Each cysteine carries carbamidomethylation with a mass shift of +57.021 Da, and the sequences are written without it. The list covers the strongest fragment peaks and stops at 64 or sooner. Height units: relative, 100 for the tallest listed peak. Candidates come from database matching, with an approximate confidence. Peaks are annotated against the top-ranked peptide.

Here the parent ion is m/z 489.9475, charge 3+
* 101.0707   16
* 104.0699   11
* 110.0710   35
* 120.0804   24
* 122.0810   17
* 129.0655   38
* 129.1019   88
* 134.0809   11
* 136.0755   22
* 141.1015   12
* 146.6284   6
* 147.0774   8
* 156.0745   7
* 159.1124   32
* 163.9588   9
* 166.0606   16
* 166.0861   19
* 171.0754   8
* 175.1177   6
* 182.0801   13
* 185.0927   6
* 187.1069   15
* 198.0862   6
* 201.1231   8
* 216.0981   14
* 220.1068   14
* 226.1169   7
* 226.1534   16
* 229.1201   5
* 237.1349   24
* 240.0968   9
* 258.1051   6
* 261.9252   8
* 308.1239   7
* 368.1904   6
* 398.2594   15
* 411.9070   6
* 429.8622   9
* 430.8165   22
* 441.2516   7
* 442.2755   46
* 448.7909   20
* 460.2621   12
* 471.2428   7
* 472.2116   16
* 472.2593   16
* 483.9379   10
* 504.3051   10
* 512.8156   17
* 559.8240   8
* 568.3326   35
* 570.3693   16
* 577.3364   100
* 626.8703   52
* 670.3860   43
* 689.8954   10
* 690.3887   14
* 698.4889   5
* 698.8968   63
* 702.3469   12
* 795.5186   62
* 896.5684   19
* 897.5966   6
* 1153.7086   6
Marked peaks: 175.1177: y1 +R | 442.2755: y4 +PGL | 570.3693: y5 +K | 795.5186: y7 +PK | 398.2594: y7(2+) | 896.5684: y8 +T | 448.7909: y8(2+) | 512.8156: y9(2+) +Q | 577.3364: y10(2+) +E | 626.8703: y11(2+) +V | 670.3860: y12(2+) +S | 698.8968: y13(2+) +G | 129.0655: b2 +AG | 216.0981: b3 +S | 504.3051: y9-17(2+) | 568.3326: y10-18(2+) | 689.8954: y13-18(2+) | 690.3887: y13-17(2+) | 198.0862: b3-18 | 101.0707: a2 | 483.9379: p-18(3+) | 159.1124: int SV-28 | 187.1069: int SV | 226.1534: int PK
Sequence: AGSVEQTPKKPGLR [high]
Mods: none
Theoretical neutral mass: 1466.8205 Da
Matched intensity: 56%
Backbone bonds with an ion: 10 of 13
Organism: Homo sapiens
Observed mass: 1466.821 Da
Order not shown by the fragments: P8-K9, P11-L13

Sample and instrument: Sample source (organism): Homo sapiens. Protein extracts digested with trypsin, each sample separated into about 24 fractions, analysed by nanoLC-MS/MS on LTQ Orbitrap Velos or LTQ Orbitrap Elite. The peptide ions were fragmented by HCD.